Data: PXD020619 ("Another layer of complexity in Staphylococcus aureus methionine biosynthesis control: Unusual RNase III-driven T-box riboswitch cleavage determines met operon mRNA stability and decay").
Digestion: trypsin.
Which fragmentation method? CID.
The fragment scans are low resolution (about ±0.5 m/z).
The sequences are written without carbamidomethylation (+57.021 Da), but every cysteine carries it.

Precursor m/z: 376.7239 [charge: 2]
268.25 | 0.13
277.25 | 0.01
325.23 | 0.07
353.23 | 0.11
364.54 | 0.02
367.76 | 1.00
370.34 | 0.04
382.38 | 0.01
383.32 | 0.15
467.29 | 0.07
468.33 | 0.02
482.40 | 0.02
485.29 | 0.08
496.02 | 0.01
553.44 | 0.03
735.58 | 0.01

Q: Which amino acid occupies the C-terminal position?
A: Residue: lysine (K).

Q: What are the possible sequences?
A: QAAVDLK[Label:13C(6)15N(2)] (very high, 99%)

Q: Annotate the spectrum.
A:
268.25: y2
353.23: b4-NH3
367.76: precursor-H2O²⁺
370.34: b4
383.32: y3
467.29: b5-H2O
482.40: y4
485.29: b5
553.44: y5

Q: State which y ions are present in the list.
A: y2, y3, y4 and y5.

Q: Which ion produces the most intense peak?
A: That peak, m/z 367.76, is precursor-H2O²⁺: the whole peptide after loss of water.

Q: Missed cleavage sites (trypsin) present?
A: There are none.